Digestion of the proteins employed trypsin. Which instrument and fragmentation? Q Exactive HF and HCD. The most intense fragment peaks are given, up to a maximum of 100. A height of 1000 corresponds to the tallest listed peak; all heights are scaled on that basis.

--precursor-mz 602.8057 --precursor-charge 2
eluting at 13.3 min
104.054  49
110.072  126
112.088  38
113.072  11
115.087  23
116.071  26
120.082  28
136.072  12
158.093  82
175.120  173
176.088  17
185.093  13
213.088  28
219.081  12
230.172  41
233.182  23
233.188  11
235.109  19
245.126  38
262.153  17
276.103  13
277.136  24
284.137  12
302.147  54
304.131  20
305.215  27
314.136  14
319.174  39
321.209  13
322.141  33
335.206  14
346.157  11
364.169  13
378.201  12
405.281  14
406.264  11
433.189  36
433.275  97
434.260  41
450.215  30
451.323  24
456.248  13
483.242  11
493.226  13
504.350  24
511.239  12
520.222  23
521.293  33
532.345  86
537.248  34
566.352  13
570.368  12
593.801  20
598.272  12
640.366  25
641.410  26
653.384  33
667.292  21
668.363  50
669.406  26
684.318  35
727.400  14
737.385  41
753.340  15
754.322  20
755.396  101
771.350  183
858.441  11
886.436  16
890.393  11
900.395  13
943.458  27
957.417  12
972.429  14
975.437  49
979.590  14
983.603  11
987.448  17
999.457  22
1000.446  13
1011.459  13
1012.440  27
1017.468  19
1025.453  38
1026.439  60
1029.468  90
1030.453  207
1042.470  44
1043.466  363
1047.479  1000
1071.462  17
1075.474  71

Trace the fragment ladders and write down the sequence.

Taking the precursor at m/z 602.8057 with its charge of 2+, we get a neutral mass of 1203.597 Da.

Series: y; read from: C-terminus; start: water plus a proton (19.018):
y1 175.120: +156.102 = R
y2 262.153: +87.033 = S
y3 319.174: +57.021 = G
y4 450.215: +131.041 = M
y5 537.248: +87.033 = S
y6 684.318: +147.070 = F
y7 771.350: +87.032 = S
Gap from the last y ion to MH+: 433.25 = E with the terminal +304.21

Take a proton (1.007) as the start and read the b series from the N-terminus:
b1 434.260: +433.253 = E with the terminal +304.21
b2 521.293: +87.033 = S
b3 668.363: +147.070 = F
b4 755.396: +87.033 = S
b5 886.436: +131.040 = M
b6 943.458: +57.022 = G
Last b ion to MH+ minus water: 243.14 = a gap that could be R + S

The peptide (tmtpro)-ESFSMGSR is the match, with a theoretical mass of 1203.588 Da.

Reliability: 0.99
Annotation: y1 at 175.120, y2 at 262.153, y3 at 319.174, y4 at 450.215, y5 at 537.248, y6 at 684.318, y7 at 771.350, b1 at 434.260, b2 at 521.293, b3 at 668.363, b4 at 755.396, b5 at 886.436, b6 at 943.458, y1-NH3 at 158.093, y2-NH3 at 245.126, y3-NH3 at 302.147, y4-NH3 at 433.189, y5-NH3 at 520.222, y6-NH3 at 667.292, y7-H2O at 753.340, y7-NH3 at 754.322, b4-H2O at 737.385, a1 at 406.264, a3 at 640.366, a4 at 727.400, a5 at 858.441, precursor-H2O++ at 593.801, internal SMG at 276.103, internal SFS-H2O at 304.131, internal SFS at 322.141, Imm-M at 104.054, Imm-R-NH3 at 112.088, Imm-F at 120.082, intact tag at 305.215